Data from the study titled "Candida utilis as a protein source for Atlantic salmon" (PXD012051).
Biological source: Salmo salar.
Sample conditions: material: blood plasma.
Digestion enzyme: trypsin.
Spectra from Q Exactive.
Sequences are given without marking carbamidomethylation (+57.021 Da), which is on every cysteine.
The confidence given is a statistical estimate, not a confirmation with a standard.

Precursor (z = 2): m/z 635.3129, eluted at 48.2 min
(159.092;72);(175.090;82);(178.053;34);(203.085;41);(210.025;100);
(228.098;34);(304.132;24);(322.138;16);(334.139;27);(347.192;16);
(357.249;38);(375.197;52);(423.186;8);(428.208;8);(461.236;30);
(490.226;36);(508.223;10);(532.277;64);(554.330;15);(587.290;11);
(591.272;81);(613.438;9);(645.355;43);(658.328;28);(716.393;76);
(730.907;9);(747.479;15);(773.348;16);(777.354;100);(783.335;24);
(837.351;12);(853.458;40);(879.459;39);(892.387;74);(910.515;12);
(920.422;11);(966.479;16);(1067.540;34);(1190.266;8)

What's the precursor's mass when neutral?
The value is 1268.611 Da, the product of (m/z − 1.00728) and 2.

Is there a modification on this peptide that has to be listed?
None to report.

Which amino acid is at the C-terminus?
K (lysine).

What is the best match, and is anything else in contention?
AMTSYALANAEK
Posterior probability: 99%

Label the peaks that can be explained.
175.09  a2
203.09  b2
304.13  b3
322.14  internal SYA
347.19  y3
423.19  internal TSYA
461.24  y4
532.28  y5
591.27  y11-NH3++
645.36  y6
716.39  y7
879.46  y8
966.48  y9
1067.54  y10

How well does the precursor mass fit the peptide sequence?
The mass error is +3.3 ppm, as the calculated m/z is 635.3108.

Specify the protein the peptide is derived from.
Complement C3 (LOC106595495, A0A1S3QRL5), residues 1191 to 1202; the same sequence is also encoded elsewhere (other genes: 3).